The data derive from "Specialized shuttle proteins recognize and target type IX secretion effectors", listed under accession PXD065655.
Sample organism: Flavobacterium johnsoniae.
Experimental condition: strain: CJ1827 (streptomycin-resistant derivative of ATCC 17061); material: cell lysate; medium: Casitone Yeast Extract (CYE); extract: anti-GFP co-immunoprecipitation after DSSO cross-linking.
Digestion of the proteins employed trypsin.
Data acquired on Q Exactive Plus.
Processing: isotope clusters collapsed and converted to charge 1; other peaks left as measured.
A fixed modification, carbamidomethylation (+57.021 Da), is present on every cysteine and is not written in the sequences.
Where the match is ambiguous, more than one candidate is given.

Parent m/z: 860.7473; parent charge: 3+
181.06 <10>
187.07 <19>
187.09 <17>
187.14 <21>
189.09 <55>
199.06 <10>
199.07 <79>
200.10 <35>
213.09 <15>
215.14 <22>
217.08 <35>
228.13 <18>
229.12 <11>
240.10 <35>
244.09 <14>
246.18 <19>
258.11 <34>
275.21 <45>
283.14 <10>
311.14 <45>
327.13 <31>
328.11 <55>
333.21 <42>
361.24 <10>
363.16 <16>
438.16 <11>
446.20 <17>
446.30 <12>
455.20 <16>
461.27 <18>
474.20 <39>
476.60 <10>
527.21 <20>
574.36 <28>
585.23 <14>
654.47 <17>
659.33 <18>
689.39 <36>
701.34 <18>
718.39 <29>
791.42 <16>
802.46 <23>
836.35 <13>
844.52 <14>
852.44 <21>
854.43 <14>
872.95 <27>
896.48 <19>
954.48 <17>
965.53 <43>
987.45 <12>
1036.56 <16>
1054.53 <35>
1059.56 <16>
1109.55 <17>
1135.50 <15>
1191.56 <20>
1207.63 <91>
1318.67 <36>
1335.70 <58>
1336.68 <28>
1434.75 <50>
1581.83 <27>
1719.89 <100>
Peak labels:
ion	m/z
internal AN(deam)	187.07
a2	189.09
b2-H2O	199.07
internal QA	200.10
b2	217.08
internal VQ	228.13
internal LD	229.12
internal EQ-H2O	240.10
internal EQ	258.11
y2	275.21
internal YY	327.13
b3-H2O	328.11
internal QYY	455.20
y4	461.27
b5-H2O	527.21
y5	574.36
y12-H2O++	659.33
y6	689.39
y14++	791.42
y7	802.46
b7	836.35
y15++	872.95
y16++	954.48
y8	965.53
y9	1036.56
y19-NH3++	1109.55
y11	1207.63
y12-NH3	1318.67
y12	1335.70
y13	1434.75
y14	1581.83
Hits:
1. DTEQAQYYFVQGNAYLDLAN(deam)KK (98%)
Mods: deamidation on N20
Formula: C116H170N28O39
Calculated mass: 2579.2180 Da
Share of listed intensity explained: 59%
Organism: Flavobacterium johnsoniae
Order taken from the database: D1-T2, E3-Q6, G12-N13, A19-N20